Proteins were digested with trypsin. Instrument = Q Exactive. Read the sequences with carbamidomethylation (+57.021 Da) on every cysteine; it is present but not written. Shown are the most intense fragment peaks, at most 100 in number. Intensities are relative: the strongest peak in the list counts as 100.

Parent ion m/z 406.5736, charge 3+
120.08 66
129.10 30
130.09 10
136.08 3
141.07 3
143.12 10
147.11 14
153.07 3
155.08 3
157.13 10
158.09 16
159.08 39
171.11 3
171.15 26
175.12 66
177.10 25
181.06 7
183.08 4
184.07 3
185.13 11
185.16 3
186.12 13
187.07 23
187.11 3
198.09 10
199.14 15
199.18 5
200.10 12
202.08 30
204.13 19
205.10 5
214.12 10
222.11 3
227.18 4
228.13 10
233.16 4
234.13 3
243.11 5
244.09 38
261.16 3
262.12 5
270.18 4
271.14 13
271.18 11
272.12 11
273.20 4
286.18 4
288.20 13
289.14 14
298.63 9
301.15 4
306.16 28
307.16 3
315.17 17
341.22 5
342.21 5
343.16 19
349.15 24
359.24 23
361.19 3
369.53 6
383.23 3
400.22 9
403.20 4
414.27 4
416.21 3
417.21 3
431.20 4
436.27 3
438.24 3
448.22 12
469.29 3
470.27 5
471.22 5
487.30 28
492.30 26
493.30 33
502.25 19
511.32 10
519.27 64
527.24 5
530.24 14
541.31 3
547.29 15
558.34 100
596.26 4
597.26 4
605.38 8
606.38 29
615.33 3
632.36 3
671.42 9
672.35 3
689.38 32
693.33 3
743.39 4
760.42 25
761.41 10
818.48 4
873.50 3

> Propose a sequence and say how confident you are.
VVSNFIAQALR - firm

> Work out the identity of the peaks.
175.12 y(1) | 288.20 y(2) | 359.24 y(3) | 487.30 y(4) | 558.34 y(5) | 671.42 y(6) | 818.48 y(7) | 199.14 b(2) | 286.18 b(3) | 400.22 b(4) | 547.29 b(5) | 158.09 y(1)-NH3 | 271.18 y(2)-NH3 | 342.21 y(3)-NH3 | 469.29 y(4)-H2O | 470.27 y(4)-NH3 | 541.31 y(5)-NH3 | 171.15 a(2) | 271.14 internal-AQA | 301.15 internal-VSN | 349.15 internal-SNF | 448.22 internal-VSNF | 120.08 imm(F)

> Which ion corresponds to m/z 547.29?
What appears at m/z 547.29 is b(5), namely the first 5 residues (VVSNF), charge 1+.

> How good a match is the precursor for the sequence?
Taking 406.5715 as the calculated m/z, the error equals +5.1 ppm.

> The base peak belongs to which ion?
It is y(5) at m/z 558.34: the last 5 residues (AQALR), charge 1+.